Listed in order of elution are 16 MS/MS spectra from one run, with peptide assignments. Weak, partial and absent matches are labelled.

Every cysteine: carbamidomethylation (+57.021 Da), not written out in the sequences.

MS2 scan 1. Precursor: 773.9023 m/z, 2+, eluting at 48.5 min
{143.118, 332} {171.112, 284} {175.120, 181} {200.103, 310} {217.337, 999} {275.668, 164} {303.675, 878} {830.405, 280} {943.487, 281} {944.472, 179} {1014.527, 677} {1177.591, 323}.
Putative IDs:
- AVAQYAIN[+0.9840]QGQNLR	long shot, 35%
- AVAQYAINQGQ[+0.9840]NLR	long shot, 20%
- AVAQYAINQ[+0.9840]GQNLR	long shot, 15%
- AVAQYAINQGQN[+0.9840]LR	long shot, 15%
The fragments leave the site open.
Observed mass: 1545.790 Da
Peaks accounted for (first sequence): 1014.527 (y9); 143.118 (a2); 1177.591 (y10); 200.103 (internal-AQ); 171.112 (b2); 943.487 (y8); 830.405 (y7); 175.120 (y1)

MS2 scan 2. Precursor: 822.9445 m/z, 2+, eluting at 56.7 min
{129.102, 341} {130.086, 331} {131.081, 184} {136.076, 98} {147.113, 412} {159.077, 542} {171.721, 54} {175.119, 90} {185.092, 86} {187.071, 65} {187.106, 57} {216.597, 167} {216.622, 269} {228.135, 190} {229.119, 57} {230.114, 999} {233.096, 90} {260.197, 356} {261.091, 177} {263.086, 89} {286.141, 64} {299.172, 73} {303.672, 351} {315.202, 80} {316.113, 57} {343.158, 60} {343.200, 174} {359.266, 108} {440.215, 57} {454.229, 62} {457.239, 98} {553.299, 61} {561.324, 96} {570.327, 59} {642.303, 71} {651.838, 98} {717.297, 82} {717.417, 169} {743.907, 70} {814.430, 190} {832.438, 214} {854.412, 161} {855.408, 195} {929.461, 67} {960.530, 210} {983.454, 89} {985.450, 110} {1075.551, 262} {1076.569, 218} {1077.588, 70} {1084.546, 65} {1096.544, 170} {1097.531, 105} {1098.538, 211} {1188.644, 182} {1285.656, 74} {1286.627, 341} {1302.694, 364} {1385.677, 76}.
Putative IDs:
- SAALNLDKDGVSDVIK	near certain, 99%
Mods: none
Elemental formula: C70H121N19O26
Backbone bonds with an ion: 12 of 15
Observed mass: 1643.874 Da
Peaks accounted for: 230.114 (b3); 159.077 (b2); 147.113 (y1); 1302.694 (y12); 260.197 (y2); 129.102 (y1-H2O); 1286.627 (b13); 130.086 (y1-NH3); 1075.551 (y10); 832.438 (y8); 960.530 (y9); 814.430 (p-NH3++); 228.135 (internal-LN); 131.081 (a2); 1188.644 (y11); 343.200 (b4); 717.417 (y7); 359.266 (y3); 457.239 (b5); 651.838 (y12++); 561.324 (y5); 315.202 (a4); 1385.677 (b14); 1285.656 (y12-NH3); 299.172 (internal-ALN); 743.907 (y14++); 1084.546 (b11); 553.299 (b6-NH3); 570.327 (b6); 229.119 (internal-LD); 440.215 (b5-NH3); 187.106 (internal-VS)

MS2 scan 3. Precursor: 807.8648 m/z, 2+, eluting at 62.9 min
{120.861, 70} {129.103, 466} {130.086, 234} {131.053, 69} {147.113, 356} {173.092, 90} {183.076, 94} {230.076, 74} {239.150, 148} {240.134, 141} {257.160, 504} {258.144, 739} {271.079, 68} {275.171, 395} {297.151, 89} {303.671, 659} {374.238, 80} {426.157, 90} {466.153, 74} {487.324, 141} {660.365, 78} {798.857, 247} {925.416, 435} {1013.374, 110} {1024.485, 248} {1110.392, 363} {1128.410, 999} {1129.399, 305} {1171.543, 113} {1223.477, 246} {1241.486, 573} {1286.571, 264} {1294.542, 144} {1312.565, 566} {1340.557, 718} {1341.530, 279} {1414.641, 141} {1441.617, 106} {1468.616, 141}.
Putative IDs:
- EAGADFVGEDDLVQK with a sodium ion in place of a proton (+21.982 Da); the site is not settled	very likely, 90%
Observed mass: 1613.715 Da
Peaks accounted for: 1128.410 (b11); 258.144 (y2-NH3); 1340.557 (b13); 1241.486 (b12); 1312.565 (a13); 257.160 (y2-H2O); 129.103 (y1-H2O); 925.416 (y8); 275.171 (y2); 1110.392 (b11-H2O); 147.113 (y1); 1286.571 (y11); 1024.485 (y9); 798.857 (p-H2O++); 1223.477 (b12-H2O); 130.086 (y1-NH3); 1414.641 (y13); 1468.616 (b14); 487.324 (y4); 1171.543 (y10); 1013.374 (b10); 183.076 (b2-H2O); 173.092 (a2); 426.157 (b5-H2O); 374.238 (y3)

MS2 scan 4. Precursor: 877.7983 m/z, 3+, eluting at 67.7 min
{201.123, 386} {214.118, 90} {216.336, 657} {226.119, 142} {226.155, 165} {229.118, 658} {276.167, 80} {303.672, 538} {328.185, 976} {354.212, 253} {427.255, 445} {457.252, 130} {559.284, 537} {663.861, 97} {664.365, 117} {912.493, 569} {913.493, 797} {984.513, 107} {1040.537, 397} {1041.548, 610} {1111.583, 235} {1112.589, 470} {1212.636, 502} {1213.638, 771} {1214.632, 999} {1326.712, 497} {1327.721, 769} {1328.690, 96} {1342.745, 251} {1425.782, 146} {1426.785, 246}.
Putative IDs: no peptide assigned
Observed mass: 2630.373 Da

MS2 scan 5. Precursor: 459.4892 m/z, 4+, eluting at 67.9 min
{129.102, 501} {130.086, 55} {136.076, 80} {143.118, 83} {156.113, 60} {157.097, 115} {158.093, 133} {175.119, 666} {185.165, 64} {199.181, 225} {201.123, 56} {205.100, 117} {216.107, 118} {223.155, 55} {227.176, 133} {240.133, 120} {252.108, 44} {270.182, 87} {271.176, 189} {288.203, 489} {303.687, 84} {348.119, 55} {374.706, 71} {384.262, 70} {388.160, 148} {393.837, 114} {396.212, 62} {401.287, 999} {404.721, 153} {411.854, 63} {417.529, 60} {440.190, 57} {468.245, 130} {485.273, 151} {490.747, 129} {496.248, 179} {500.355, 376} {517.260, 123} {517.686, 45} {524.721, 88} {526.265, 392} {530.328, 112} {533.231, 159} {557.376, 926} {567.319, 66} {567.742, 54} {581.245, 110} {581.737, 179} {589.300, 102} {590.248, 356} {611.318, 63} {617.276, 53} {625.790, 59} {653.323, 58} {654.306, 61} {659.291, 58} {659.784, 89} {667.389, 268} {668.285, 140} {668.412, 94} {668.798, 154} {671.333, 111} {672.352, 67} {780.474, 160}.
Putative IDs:
- KQLDEGIAGDNVGVLLR with a calcium ion in place of two protons (+37.947 Da) (unlocalised)	very likely, 90%
Observed mass: 1833.928 Da
Peaks accounted for: 401.287 (y3); 557.376 (y5); 175.119 (y1); 129.102 (internal-VG-CO); 288.203 (y2); 526.265 (y10++); 500.355 (y4); 590.248 (b11++); 199.181 (internal-LL-CO); 271.176 (y2-NH3); 581.737 (b11-NH3++); 533.231 (b10++); 485.273 (b4); 668.285 (b13++); 227.176 (internal-LL); 158.093 (y1-NH3); 468.245 (b4-NH3); 490.747 (y9++); 517.260 (y10-H2O++); 240.133 (b2-NH3); 157.097 (internal-VG); 671.333 (b6); 581.245 (b11-H2O++); 659.784 (b13-NH3++); 524.721 (b10-NH3++); 270.182 (internal-GVL); 384.262 (y3-NH3); 611.318 (y12++); 654.306 (b6-NH3); 653.323 (b6-H2O); 659.291 (b13-H2O++)

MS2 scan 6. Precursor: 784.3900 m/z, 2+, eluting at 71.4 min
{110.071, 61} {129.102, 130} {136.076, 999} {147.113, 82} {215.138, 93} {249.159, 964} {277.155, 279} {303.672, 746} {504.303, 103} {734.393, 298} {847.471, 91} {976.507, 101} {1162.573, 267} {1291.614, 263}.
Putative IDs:
- YLEGEEITETE[+14.0157]LK	likely, 80%
- YLEGEEITE[+14.0157]TELK	long shot, 5%
The fragments leave the site open.
Observed mass: 1566.765 Da
Peaks accounted for (first sequence): 136.076 (imm Y); 249.159 (a2); 734.393 (y6); 277.155 (b2); 1162.573 (y10); 1291.614 (y11); 129.102 (y1-H2O); 504.303 (y4); 976.507 (y8); 215.138 (internal-IT); 847.471 (y7); 147.113 (y1)

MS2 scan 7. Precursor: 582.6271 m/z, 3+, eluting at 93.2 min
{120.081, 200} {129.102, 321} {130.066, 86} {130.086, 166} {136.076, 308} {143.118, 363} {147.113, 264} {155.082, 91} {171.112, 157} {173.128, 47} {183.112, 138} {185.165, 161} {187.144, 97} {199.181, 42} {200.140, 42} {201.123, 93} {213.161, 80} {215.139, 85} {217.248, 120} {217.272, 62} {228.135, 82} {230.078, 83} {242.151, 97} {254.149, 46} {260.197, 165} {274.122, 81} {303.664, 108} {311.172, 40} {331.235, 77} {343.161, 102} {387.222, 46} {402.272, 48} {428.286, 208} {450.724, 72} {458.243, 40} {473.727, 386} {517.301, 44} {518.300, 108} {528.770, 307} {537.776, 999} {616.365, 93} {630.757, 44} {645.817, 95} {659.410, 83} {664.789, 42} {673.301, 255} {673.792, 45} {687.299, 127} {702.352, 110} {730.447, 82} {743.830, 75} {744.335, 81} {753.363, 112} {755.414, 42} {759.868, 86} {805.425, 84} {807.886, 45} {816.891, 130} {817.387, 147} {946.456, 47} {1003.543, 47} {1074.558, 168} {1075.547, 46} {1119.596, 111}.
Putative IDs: no reliable match
Observed mass: 1744.859 Da

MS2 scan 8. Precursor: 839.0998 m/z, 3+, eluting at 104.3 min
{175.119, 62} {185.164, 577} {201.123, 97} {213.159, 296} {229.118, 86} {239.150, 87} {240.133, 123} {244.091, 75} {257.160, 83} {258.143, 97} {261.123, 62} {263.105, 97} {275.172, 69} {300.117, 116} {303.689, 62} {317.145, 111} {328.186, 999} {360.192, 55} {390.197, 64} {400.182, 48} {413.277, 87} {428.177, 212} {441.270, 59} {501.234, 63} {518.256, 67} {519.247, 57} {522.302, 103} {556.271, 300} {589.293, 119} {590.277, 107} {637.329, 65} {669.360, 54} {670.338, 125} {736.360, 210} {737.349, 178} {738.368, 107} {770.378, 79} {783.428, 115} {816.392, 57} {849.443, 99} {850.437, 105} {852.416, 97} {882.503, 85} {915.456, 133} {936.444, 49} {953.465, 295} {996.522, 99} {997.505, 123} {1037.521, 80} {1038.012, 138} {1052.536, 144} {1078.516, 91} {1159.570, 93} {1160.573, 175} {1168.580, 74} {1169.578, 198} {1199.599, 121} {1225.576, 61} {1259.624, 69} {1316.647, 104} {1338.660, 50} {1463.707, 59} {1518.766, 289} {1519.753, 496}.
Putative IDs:
- VIDLPSDQKPYVYFIFAQ[+0.9840]DQK	toss-up, 60%
- VIDLPSDQKPYVYFIFAQDQK isolated at M+1	long shot, 10%
The extra dalton could be deamidation or an isotope peak.
Observed mass: 2514.278 Da
Peaks accounted for (first sequence): 328.186 (b3); 185.164 (a2); 1519.753 (y12); 556.271 (internal-PSDQK); 213.159 (b2); 1518.766 (b13); 428.177 (internal-PSDQ); 737.349 (y6); 1160.573 (y9); 1038.012 (y17++); 997.505 (y8); 1199.599 (y20-H2O++); 300.117 (internal-PSD); 590.277 (y5); 850.437 (y7); 996.522 (b9); 201.123 (internal-ID-CO); 258.143 (y2-NH3); 413.277 (a4); 229.118 (internal-ID); 257.160 (y2-H2O); 244.091 (internal-DQ); 1259.624 (y10); 275.172 (y2); 390.197 (y3); 501.234 (y4-H2O); 261.123 (internal-PY); 441.270 (b4); 519.247 (y4); 360.192 (internal-PYV); 669.360 (b12-H2O++)

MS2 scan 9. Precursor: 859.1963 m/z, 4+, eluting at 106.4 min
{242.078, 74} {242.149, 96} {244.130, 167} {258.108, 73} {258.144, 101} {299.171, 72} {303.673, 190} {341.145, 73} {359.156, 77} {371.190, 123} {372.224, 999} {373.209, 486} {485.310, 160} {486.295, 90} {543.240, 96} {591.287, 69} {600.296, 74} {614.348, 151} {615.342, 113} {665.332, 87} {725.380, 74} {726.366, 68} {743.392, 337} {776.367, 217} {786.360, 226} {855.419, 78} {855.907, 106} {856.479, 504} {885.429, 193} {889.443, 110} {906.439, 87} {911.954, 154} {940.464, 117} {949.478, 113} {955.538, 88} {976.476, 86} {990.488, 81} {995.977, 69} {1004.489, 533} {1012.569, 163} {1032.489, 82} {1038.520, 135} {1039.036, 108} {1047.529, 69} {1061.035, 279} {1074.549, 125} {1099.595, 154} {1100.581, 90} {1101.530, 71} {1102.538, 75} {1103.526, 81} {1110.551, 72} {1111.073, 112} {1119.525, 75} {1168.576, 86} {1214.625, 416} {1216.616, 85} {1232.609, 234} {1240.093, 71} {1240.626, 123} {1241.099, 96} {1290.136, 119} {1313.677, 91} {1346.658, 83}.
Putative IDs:
- KDPSTAADVFSLPHDQLGQLVDSGVIQ[+0.9840]EIPQK	very likely, 85%
- KDPSTAADVFSLPHDQLGQLVDSGVIQEIPQ[+0.9840]K	long shot, 10%
The fragments leave the site open.
Mods: deamidation on Q27
Elemental formula: C151H241N39O52
Backbone bonds with an ion: 23 of 31
Observed mass: 3432.756 Da
Peaks accounted for (first sequence): 372.224 (y3); 1004.489 (b19++); 856.479 (y7); 1214.625 (y11); 743.392 (y6); 1061.035 (b20++); 1232.609 (b12); 786.360 (b8); 885.429 (b9); 244.130 (b2); 1012.569 (y9); 485.310 (y4); 1099.595 (y10); 911.954 (b17++); 614.348 (y5); 940.464 (b18++); 258.144 (y2-NH3); 242.149 (internal-QL); 543.240 (internal-PSTAAD); 1313.677 (y12); 955.538 (y8); 665.332 (b13++); 1032.489 (b10); 855.419 (b16++); 359.156 (internal-TAAD); 1119.525 (b11); 1102.538 (y31+++); 725.380 (y6-H2O); 600.296 (b6); 258.108 (internal-AAD); 299.171 (y5-NH3++); 1110.551 (b21++); 1101.530 (b11-H2O); 1240.093 (b24++); 591.287 (internal-PHDQL); 995.977 (b19-NH3++); 726.366 (y6-NH3)

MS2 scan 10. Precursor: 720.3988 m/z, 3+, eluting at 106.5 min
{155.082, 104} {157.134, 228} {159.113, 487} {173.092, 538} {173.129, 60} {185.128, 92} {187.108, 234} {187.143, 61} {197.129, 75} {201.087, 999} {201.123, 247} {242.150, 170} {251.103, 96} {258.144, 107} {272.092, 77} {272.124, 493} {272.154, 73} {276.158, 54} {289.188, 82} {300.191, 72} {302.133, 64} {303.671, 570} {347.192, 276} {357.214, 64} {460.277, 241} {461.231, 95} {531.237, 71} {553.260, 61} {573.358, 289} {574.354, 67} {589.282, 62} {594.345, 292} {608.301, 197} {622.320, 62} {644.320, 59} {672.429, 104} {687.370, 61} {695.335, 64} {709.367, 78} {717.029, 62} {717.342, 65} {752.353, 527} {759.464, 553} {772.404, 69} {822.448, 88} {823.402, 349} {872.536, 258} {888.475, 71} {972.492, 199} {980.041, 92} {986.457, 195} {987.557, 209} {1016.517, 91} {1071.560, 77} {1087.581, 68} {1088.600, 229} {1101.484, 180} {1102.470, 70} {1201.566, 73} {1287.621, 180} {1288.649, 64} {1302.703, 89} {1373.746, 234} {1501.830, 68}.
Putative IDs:
- RTASAGLDLSQALTLAEIAEK isolated at M+1	toss-up, 50%
Observed mass: 2158.175 Da (M+1 peak)
Peaks accounted for: 347.192 (y3); 460.277 (y4); 987.557 (y9); 972.492 (b10); 258.144 (y2-H2O); 772.404 (b8); 1501.830 (y14); 276.158 (y2)

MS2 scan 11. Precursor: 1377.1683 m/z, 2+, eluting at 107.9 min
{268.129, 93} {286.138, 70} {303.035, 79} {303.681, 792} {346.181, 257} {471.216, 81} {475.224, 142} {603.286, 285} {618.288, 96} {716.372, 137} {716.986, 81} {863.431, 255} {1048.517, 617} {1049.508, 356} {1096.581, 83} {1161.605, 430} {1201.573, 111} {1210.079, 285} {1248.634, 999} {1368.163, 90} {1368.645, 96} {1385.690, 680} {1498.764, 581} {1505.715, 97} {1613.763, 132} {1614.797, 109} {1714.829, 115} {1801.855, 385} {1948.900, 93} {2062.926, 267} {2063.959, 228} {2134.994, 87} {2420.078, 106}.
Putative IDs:
- GIYPTSANFSTDLHSLGQFIQEGNR isolated at M+1	very likely, 90%
Mods: none
Elemental formula: C121H182N34O40
Backbone bonds with an ion: 13 of 24
Observed mass: 2752.322 Da (M+1 peak)
Peaks accounted for: 1248.634 (y11); 1385.690 (y12); 1048.517 (y9); 1498.764 (y13); 1161.605 (y10); 1801.855 (y16); 603.286 (y5); 1210.079 (y22++); 346.181 (y3); 863.431 (y7); 475.224 (y4); 716.372 (y6); 1714.829 (y15); 1201.573 (y22-NH3++); 618.288 (internal-PTSANF); 1368.645 (y12-NH3); 268.129 (internal-PTS-H2O); 1368.163 (p-NH3++); 471.216 (internal-PTSAN); 286.138 (internal-PTS)

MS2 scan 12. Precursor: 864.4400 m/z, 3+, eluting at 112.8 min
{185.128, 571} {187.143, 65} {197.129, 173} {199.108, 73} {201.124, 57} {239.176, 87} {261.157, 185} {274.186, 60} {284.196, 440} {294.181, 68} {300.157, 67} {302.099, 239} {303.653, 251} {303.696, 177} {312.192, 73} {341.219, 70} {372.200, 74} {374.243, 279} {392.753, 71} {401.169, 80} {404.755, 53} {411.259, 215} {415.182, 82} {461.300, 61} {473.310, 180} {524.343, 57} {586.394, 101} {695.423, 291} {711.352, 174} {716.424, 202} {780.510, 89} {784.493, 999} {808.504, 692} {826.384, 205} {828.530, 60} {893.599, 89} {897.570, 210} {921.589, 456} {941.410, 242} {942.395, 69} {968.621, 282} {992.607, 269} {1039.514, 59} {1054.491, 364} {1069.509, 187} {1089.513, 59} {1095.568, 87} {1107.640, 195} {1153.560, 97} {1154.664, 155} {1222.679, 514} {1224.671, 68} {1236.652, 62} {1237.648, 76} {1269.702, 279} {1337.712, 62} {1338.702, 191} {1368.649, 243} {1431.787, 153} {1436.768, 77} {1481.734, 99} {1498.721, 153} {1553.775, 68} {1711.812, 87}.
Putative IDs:
- IAVLGPGSWGTALSQVLN[+0.9840]DNGHEVR	very likely, 90%
Mods: deamidation on N18
Elemental formula: C113H179N33O37
Backbone bonds with an ion: 11 of 24
Observed mass: 2590.298 Da
Peaks accounted for: 185.128 (b2); 284.196 (b3); 1054.491 (y9); 1368.649 (y12); 941.410 (y8); 826.384 (y7); 1069.509 (y20++); 711.352 (y6); 1481.734 (y13); 1153.560 (y10); 341.219 (internal-QVL); 274.186 (y2); 1089.513 (y21-NH3++)

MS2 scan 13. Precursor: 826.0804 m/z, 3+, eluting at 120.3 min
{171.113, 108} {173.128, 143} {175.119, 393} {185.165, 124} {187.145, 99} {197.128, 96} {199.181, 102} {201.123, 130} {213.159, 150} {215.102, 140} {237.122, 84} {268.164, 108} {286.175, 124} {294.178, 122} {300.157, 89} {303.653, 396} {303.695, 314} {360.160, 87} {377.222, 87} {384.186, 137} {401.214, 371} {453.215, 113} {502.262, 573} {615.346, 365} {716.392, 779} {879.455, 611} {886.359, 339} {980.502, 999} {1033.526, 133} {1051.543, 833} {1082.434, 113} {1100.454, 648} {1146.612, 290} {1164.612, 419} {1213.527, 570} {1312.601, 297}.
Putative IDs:
- EPLMDN[+0.9840]GQVDLVIATYTITPER	very likely, 85%
- EPLMDNGQ[+0.9840]VDLVIATYTITPER	long shot, 10%
The fragments leave the site open.
Mods: deamidation on N6
Elemental formula: C108H174N26O38S
Backbone bonds with an ion: 12 of 21
Observed mass: 2475.219 Da
Peaks accounted for (first sequence): 980.502 (y8); 1051.543 (y9); 716.392 (y6); 1100.454 (b10); 879.455 (y7); 502.262 (y4); 1213.527 (b11); 1164.612 (y10); 175.119 (y1); 401.214 (y3); 615.346 (y5); 886.359 (b8); 1312.601 (b12); 1146.612 (y10-H2O); 213.159 (internal-LV); 215.102 (internal-VD); 384.186 (y3-NH3); 1033.526 (y9-H2O); 185.165 (internal-LV-CO); 286.175 (internal-IAT); 453.215 (b4-H2O); 1082.434 (b10-H2O); 268.164 (internal-IAT-H2O); 360.160 (internal-LMD)

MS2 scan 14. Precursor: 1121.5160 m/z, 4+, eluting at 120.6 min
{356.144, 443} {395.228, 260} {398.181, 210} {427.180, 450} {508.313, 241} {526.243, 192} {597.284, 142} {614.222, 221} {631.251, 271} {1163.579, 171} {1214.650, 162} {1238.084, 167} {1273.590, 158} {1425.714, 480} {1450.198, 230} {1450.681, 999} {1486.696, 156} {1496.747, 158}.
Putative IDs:
- ANECGVLEN[+0.9840]PWNQAPEEAFGITNSVEEAPDKAEYVDITFK	long shot, 20%
- ANECGVLENPWN[+0.9840]QAPEEAFGITNSVEEAPDKAEYVDITFK	long shot, 20%
- ANECGVLENPWNQAPEEAFGITNSVEEAPDKAEYVDITFK isolated at M+1	long shot, 5%
- ANECGVLENPWNQ[+0.9840]APEEAFGITNSVEEAPDKAEYVDITFK	long shot, 5%
The extra dalton could be deamidation or an isotope peak.
Observed mass: 4482.035 Da
Peaks accounted for (first sequence): 1425.714 (y12); 427.180 (internal-APEE); 356.144 (internal-PEE); 631.251 (b6); 395.228 (y3); 508.313 (y4); 1450.198 (y26++); 614.222 (b6-NH3); 398.181 (internal-PWN); 526.243 (internal-PWNQ); 1163.579 (y21++); 1496.747 (y13)

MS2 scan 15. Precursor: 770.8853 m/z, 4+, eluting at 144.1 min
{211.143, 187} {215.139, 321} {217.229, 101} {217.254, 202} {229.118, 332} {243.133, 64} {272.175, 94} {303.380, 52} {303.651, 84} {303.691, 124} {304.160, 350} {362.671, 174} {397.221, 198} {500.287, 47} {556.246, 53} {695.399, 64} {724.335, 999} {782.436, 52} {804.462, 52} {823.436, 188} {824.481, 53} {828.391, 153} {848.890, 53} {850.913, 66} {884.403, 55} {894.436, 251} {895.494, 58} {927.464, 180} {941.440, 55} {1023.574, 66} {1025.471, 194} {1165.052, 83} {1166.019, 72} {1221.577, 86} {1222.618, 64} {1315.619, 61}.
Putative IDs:
- EIPIWIADYVLASYGTGAIMAVPAHDER, carrying a sodium ion in place of a proton (+21.982 Da) at an undetermined site	toss-up, 40%
Observed mass: 3079.512 Da
Peaks accounted for: 724.335 (y6); 304.160 (y2); 215.139 (a2); 894.436 (y8); 397.221 (internal-PIW); 1025.471 (y9); 211.143 (internal-IP); 362.671 (y6++); 1221.577 (y23++); 1165.052 (y22++); 243.133 (b2); 1222.618 (b10); 556.246 (y4)

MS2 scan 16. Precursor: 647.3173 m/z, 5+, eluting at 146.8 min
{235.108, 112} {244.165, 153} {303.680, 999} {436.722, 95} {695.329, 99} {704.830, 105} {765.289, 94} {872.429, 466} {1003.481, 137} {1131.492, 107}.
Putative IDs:
- IPGQPSDYSEGMIASLLALADVMPTGYHAAR isolated at M+1	toss-up, 50%
- IPGQ[+0.9840]PSDYSEGMIASLLALADVMPTGYHAAR	long shot, 10%
The extra dalton could be deamidation or an isotope peak.
Observed mass: 3231.550 Da (M+1 peak)
Peaks accounted for (first sequence): 872.429 (y8); 1003.481 (y9); 1131.492 (b11); 695.329 (b7); 436.722 (y8++)

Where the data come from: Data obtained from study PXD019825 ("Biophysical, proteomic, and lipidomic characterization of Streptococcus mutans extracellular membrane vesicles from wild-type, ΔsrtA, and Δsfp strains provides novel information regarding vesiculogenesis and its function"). Taxon: Streptococcus mutans serotype C. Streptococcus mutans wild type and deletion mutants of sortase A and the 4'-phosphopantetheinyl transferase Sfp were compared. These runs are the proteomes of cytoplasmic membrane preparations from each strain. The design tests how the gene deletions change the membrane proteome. Bligh and Dyer protein extraction, trypsin/Lys-C digestion, nanoLC on C18 with a 260 min gradient, Q Exactive HF Orbitrap, label-free, data-dependent acquisition. Recorded for this sample: material: cytoplasmic membrane; medium: Terleckyj defined medium; genotype: wild type. Digest: trypsin. MS/MS acquired on Q Exactive HF.